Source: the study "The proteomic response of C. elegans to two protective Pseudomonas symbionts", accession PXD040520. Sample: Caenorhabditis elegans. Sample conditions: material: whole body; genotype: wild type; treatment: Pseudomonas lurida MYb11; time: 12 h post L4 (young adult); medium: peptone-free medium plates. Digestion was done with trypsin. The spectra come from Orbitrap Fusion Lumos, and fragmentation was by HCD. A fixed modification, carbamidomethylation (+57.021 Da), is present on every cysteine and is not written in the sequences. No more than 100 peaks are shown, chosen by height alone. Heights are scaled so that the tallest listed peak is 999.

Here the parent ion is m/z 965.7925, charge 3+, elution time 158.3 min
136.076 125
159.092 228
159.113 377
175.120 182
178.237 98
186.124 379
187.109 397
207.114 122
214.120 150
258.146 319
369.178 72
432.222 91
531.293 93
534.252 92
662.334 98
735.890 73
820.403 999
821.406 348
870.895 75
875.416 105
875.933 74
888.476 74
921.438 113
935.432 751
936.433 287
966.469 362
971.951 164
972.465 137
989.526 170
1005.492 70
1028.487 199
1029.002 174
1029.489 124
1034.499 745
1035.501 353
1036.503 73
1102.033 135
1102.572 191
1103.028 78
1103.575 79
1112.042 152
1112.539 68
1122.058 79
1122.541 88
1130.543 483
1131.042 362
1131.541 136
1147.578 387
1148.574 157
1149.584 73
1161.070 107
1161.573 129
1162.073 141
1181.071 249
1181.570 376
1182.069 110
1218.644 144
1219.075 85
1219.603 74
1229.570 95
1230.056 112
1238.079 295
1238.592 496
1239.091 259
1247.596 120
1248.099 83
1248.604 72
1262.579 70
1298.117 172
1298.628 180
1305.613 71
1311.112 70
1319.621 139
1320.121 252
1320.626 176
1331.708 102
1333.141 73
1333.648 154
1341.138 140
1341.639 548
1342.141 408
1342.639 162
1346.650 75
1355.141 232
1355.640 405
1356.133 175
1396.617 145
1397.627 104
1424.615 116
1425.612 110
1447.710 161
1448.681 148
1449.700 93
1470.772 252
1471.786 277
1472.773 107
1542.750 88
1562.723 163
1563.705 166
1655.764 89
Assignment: SVAYNTGFLTTGVDNWLVDGTMVQER plus a sodium ion in place of a proton (+21.982 Da), site not determined
Estimated confidence: 90%
Source protein: Up-regulated in Daf-2 domain-containing protein (pud-1.2, G5EET8)
Residues: 59-84
Peak assignments: immonium Y = 136.076 | immonium W = 159.092 | a2 = 159.113 | y1 = 175.120 | b2 = 187.109 | b3 = 258.146 | y3 = 432.222 | y4 = 531.293 | y5 = 662.334 | y7 = 820.403 | y7+i = 821.406 | y15²⁺ = 870.895 | y16²⁺ = 921.438 | y8 = 935.432 | y8+i = 936.433 | y17²⁺ = 971.951 | y18²⁺ = 1028.487 | y9 = 1034.499 | y9+i = 1035.501 | y9+2i = 1036.503 | y19²⁺ = 1102.033 | y20²⁺ = 1130.543 | y20²⁺+i = 1131.042 | y20²⁺+2i = 1131.541 | y10 = 1147.578 | y10+i = 1148.574 | y10+2i = 1149.584 | y21²⁺ = 1181.071 | y21²⁺+i = 1181.570 | y21²⁺+2i = 1182.069 | y22-NH3²⁺ = 1229.570 | y22²⁺ = 1238.079 | y22²⁺+i = 1238.592 | y22²⁺+2i = 1239.091 | y23²⁺ = 1319.621 | y23²⁺+i = 1320.121 | y23²⁺+2i = 1320.626 | y11 = 1333.648 | y24-NH3²⁺ = 1346.650 | y24²⁺ = 1355.141 | y24²⁺+i = 1355.640 | y24²⁺+2i = 1356.133 | y12 = 1447.710 | b14 = 1448.681 | b15 = 1562.723